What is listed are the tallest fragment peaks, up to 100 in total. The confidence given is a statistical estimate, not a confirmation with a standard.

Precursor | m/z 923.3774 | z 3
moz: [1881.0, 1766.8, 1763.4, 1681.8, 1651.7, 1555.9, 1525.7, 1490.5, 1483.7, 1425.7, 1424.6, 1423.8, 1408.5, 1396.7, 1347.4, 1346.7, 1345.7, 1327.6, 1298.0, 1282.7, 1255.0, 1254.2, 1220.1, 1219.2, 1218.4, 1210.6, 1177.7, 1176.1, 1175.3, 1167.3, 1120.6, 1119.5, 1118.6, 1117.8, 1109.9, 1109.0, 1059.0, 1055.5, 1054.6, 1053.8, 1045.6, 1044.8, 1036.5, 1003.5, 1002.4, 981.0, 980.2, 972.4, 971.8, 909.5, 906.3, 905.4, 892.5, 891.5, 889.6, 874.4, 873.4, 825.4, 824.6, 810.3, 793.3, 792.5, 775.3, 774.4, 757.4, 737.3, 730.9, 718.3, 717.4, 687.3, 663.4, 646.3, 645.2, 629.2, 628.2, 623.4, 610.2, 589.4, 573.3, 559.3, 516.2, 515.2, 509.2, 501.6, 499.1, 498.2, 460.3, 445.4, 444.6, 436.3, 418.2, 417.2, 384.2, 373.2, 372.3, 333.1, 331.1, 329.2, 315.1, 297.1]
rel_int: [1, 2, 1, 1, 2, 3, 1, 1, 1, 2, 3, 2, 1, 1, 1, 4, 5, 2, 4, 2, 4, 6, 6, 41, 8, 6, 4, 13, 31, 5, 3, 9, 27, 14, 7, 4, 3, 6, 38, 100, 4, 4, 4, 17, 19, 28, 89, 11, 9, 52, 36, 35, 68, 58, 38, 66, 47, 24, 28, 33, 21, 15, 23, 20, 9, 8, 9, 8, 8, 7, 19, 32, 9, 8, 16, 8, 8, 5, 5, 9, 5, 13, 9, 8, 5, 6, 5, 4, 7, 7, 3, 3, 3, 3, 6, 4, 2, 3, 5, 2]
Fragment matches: [(436.3, "y3 +NM(ox)R"), (573.3, "y4 +H"), (687.3, "y5 +N"), (1002.4, "y8 +NSN"), (559.3, "y9 2+ +N(deam)"), (1345.7, "y11 +NN"), (730.9, "y12 2+ +D"), (774.4, "y13 2+ +S"), (824.6, "y14 2+ +T"), (980.2, "y17 2+ +VPN"), (1053.8, "y18 2+ +F"), (1175.3, "y20 2+ +NE"), (1218.4, "y21 2+ +S"), (1254.2, "y22 2+ +A"), (333.1, "b4"), (663.4, "b7 +SNE"), (810.3, "b8 +F"), (909.5, "b9 +V"), (1423.8, "b14"), (1651.7, "b16 +NN"), (1766.8, "b17 +N(deam)"), (1167.3, "b22 2+"), (1327.6, "y11-H2O"), (1109.0, "y19-H2O 2+"), (315.1, "b4-H2O"), (645.2, "b7-H2O"), (792.5, "b8-H2O"), (793.3, "b8-NH3"), (891.5, "b9-H2O"), (892.5, "b9-NH3"), (1117.8, "y19 2+ or y9"), (1346.7, "y11 iso1")]
Best candidate: SSSASNEFVPNTSDNNN(deam)NSNNHNM(ox)R [toss-up, 55%] or SSSASNEFVPNTSDNNNNSN(deam)NHNM(ox)R [long shot, 15%] or SSSASNEFVPNTSDN(deam)NNNSNNHNM(ox)R [long shot, 10%] or SSSASNEFVPNTSDNN(deam)NNSNNHNM(ox)R [long shot, 10%]
The peaks do not settle the modification site.
Organism: Saccharomyces cerevisiae
Observed mass: 2767.110 Da

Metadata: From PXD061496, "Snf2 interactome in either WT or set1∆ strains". The specimen is from Saccharomyces cerevisiae. Conditions of this sample: material: Snf2-GFP affinity purification; extract: GFP nanobody pull-down, in-gel trypsin digest. Protease: trypsin. Acquisition was done on Orbitrap Fusion. Expect fragment mass errors of up to 0.5 m/z.